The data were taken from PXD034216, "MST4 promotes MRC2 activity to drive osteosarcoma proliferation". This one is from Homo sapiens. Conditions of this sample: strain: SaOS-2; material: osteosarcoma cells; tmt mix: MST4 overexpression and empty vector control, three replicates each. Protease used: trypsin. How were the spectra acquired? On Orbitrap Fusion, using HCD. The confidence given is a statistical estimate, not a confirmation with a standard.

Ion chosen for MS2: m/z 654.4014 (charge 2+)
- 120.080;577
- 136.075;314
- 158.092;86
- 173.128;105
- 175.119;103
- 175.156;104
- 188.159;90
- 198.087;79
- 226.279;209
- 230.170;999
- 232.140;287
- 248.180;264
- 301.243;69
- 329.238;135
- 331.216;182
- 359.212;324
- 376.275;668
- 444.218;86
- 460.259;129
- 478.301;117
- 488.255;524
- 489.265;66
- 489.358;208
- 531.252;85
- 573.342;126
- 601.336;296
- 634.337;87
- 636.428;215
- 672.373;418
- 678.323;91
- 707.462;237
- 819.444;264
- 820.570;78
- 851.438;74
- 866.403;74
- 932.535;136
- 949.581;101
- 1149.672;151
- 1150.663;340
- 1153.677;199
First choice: [TMT6plex]-EEIAFLK[TMT6plex]
Assignment confidence: firm, 99%
Mods: a TMT 6/10/11-plex tag on the N-terminus and a TMT 6/10/11-plex tag on K7 | Formula: C56[13C]8H104N10[15N]2O16 | Calculated monoisotopic mass: 1306.7902 Da | Error: -1.5 ppm | Bond coverage: 6 of 6 | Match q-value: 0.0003 | Neutral mass: 1306.788 Da | Stretches of unproven order: none
Labelled peaks:
- imm(F), 120.080
- whole tag, 230.170
- a1, 331.216
- b1, 359.212
- y1, 376.275
- a2, 460.259
- b2, 488.255
- y2, 489.358
- a3, 573.342
- b3, 601.336
- y3, 636.428
- b4, 672.373
- y4, 707.462
- b5, 819.444
- b6, 932.535
- y6, 949.581